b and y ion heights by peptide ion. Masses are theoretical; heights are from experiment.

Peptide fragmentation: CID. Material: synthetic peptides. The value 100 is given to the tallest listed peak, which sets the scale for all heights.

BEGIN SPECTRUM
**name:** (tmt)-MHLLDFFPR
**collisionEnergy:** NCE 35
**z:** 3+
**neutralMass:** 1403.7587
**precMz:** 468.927
Product m/z	rel_int	Ion
420.2360	100	b5++
498.2696	96	b2
681.3355	94	y5
306.1805	79	b3++
362.7225	54	b4++
566.3085	43	y4
611.3537	38	b3
794.4196	33	y6
419.2401	21	y3
567.3044	17	b7++
249.6384	16	b2++
493.7702	9	b6++
272.1717	8	y2
361.2107	7	b1
454.2554	7	y7++
397.7134	4	y6++
175.1190	2	y1
283.6579	2	y4++
839.4647	2	b5
907.5036	2	y7
724.4377	1	b4
END SPECTRUM

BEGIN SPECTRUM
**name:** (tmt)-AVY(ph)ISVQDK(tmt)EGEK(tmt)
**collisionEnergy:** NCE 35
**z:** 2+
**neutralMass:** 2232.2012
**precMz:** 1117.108
Product m/z	rel_int	Ion
1048.6403	100	y5
1185.5754	70	b8
1070.5485	27	b7
1477.8263	23	y9
376.2757	18	y1
917.4736	16	y11++
967.0078	16	y12++
756.3895	15	b4
562.3398	14	y3
929.4736	13	b12++
1163.6672	13	y6
1291.7258	13	y7
1671.8759	13	b10
1857.9399	12	b12
1390.7942	11	y8
400.2757	9	b2
643.3054	9	b3
691.3824	8	y4
942.4899	8	b6
646.3665	6	y7++
864.9523	6	b11++
1590.9103	6	y10
836.4416	5	b10++
843.4215	5	b5
795.9588	3	y10++
771.9203	2	b9++
1542.8334	2	b9
1728.8973	2	b11
1833.9399	2	y11
1933.0084	2	y12
505.3183	1	y2
739.4167	1	y9++
END SPECTRUM

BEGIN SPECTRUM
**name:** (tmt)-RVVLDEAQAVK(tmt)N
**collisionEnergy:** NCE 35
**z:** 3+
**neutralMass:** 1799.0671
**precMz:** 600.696
Product m/z	rel_int	Ion
406.7632	100	b5++
570.8323	81	b8++
589.3871	34	y3
490.3187	29	y2
655.8851	26	b10++
471.2845	23	b6++
606.3509	23	b9++
660.4242	23	y4
506.8031	18	b7++
988.5625	13	y7
1012.5989	7	b7
788.4828	6	y5
812.5192	5	b5
859.5199	4	y6
292.7077	2	b3++
349.2498	2	b4++
386.2713	2	b1
485.3397	2	b2
941.5618	2	b6
1140.6575	2	b8
697.4922	1	b4
834.5141	1	b11++
1211.6946	1	b9
END SPECTRUM

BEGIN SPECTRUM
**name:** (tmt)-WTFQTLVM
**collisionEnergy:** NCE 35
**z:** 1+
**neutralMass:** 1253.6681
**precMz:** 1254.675
Product m/z	rel_int	Ion
1006.5559	100	b6
893.4719	73	b5
1105.6244	65	b7
792.4242	50	b4
664.3656	27	b3
416.2495	23	b1
517.2972	19	b2
END SPECTRUM

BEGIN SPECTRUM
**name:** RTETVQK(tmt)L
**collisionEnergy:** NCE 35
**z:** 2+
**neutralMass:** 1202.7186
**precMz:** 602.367
Product m/z	rel_int	Ion
1047.6248	100	y7
536.8193	69	b7++
817.5345	63	y5
489.3598	49	y2
524.3160	41	y7++
387.1987	39	b3
587.3148	37	b5
488.2463	24	b4
617.4184	20	y3
716.4868	20	y4
358.7470	16	y4++
473.7922	14	y6++
258.1561	12	b2
715.3734	12	b6
946.5771	8	y6
409.2709	6	y5++
294.1610	4	b5++
358.1903	2	b6++
END SPECTRUM

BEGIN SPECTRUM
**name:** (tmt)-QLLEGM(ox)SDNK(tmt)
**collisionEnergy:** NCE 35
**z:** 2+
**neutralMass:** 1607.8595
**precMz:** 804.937
Product m/z	rel_int	Ion
490.3187	100	y2
713.4395	62	b4
1119.5553	62	b8
584.3969	38	b3
896.4345	38	y6
358.2288	25	b1
471.3128	25	b2
692.3776	12	y4
1025.4771	12	y7
1138.5612	12	y8
1251.6453	12	y9
END SPECTRUM

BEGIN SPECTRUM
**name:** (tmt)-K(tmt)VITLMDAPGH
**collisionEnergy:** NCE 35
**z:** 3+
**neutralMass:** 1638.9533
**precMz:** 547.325
Product m/z	rel_int	Ion
630.3935	100	b7++
665.9120	83	b8++
742.9492	61	b10++
507.3598	12	b5++
310.1510	11	y3
381.1881	9	y4
572.8801	7	b6++
714.4385	6	b9++
400.2939	5	b3++
450.8178	5	b4++
156.0768	4	y1
686.4965	4	b2
213.0982	3	y2
343.7519	3	b2++
496.2150	3	y5
587.4281	3	b1
294.2177	2	b1++
740.3396	2	y7
841.3873	2	y8
477.7393	1	y9++
627.2555	1	y6
799.5806	1	b3
END SPECTRUM

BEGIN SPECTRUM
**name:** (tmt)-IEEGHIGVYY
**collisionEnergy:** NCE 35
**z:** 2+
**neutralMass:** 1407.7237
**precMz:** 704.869
Product m/z	rel_int	Ion
532.8005	100	b8++
614.3184	81	y5
483.2663	73	b7++
398.2136	26	b5++
795.4199	21	b5
454.7556	14	b6++
601.3395	14	b3
908.5039	13	b6
345.1445	8	y2
658.3609	6	b4
1064.5938	6	b8
965.5254	4	b7
751.3774	3	y6
808.3988	3	y7
472.2969	2	b2
343.2543	1	b1
937.4414	1	y8
1066.4840	1	y9
END SPECTRUM

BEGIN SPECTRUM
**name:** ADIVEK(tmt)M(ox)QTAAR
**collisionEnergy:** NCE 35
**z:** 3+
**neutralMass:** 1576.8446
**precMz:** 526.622
Product m/z	rel_int	Ion
590.3213	100	y8++
516.7835	96	b7++
639.8555	64	y9++
693.3348	29	y6
443.2658	22	b6++
418.2408	19	y4
300.1554	16	b3
631.3366	16	b9++
399.2238	15	b4
546.2994	15	y5
696.3975	14	y10++
702.3737	14	b11++
580.8128	13	b8++
666.8552	11	b10++
175.1190	10	y1
317.1932	9	y3
347.1711	6	y6++
246.1561	5	y2
753.9110	5	y11++
209.6241	2	y4++
885.5243	2	b6
159.1002	1	y3++
187.0713	1	b2
273.6534	1	y5++
END SPECTRUM

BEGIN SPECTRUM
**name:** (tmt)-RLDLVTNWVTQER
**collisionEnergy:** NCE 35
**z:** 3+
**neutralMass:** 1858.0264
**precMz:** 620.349
Product m/z	rel_int	Ion
307.6948	100	b3++
533.2678	49	y4
632.3362	39	y5
521.3163	32	b7++
842.9647	29	b12++
818.4155	25	y6
413.7710	21	b5++
663.8902	19	b9++
1245.6586	18	y10
364.2368	14	b4++
932.4584	14	y7
1033.5061	11	y8
1041.6254	10	b7
826.5348	9	b5
464.2949	7	b6++
432.2201	6	y3
714.4141	6	b10++
499.3554	5	b2
727.4664	4	b4
778.4434	4	b11++
1132.5746	4	y9
193.6393	3	b1++
927.5825	3	b6
250.1813	2	b2++
304.1616	2	y2
386.2713	2	b1
517.2567	2	y8++
1227.7047	2	b8
409.7114	1	y6++
566.7909	1	y9++
1326.7732	1	b9
END SPECTRUM